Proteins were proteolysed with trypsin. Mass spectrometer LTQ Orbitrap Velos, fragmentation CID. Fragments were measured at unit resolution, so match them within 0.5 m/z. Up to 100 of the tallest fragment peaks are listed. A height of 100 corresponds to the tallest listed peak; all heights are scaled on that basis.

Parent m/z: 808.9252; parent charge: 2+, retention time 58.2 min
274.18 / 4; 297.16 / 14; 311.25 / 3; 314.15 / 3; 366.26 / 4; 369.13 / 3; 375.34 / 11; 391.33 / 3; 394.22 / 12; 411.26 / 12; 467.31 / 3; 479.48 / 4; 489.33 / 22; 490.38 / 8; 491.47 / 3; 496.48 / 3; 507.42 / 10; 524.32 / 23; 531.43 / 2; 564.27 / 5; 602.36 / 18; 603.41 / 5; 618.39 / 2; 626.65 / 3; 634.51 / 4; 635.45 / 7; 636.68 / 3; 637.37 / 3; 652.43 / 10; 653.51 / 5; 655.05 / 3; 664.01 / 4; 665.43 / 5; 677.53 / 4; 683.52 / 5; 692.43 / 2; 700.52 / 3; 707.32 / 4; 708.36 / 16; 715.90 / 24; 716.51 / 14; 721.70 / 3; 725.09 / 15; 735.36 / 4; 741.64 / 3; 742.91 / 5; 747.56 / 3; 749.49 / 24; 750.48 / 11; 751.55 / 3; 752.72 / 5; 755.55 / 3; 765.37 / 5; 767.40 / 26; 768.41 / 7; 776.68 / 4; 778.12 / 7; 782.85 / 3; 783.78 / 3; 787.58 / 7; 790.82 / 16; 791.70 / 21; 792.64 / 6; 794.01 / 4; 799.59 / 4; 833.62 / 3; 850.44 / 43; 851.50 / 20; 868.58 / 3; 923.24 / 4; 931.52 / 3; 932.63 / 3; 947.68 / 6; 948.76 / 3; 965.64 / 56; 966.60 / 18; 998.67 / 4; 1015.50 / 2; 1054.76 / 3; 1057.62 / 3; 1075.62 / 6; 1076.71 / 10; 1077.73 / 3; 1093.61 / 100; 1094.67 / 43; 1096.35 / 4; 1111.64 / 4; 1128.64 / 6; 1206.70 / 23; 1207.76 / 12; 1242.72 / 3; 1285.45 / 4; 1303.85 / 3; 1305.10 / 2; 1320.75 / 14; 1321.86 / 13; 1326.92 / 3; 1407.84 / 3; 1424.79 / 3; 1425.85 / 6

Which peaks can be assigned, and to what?
274.18: y2 | 297.16: b3 | 375.34: y3 | 394.22: b4-NH3 | 411.26: b4 | 489.33: y4 | 490.38: y4 M+1 | 507.42: b5-NH3 | 524.32: b5 | 602.36: y5 | 603.41: y5 M+1 | 635.45: b6-NH3 | 652.43: b6 | 653.51: b6 M+1 | 715.90: y12-H2O 2+ | 725.09: y12 2+ | 749.49: y6 | 750.48: y6 M+1 | 767.40: b7 | 768.41: b7 M+1 | 850.44: y7 | 851.50: y7 M+1 | 868.58: b8 | 965.64: y8 | 966.60: y8 M+1 | 1015.50: b9 | 1075.62: y9-H2O | 1093.61: y9 | 1094.67: y9 M+1 | 1111.64: b10-NH3 | 1128.64: b10 | 1206.70: y10 | 1207.76: y10 M+1 | 1242.72: b11 | 1320.75: y11 | 1321.86: y11 M+1 | 1424.79: b13-H2O

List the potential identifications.
PAQNIQDTFLNTVR (almost certain, 99%)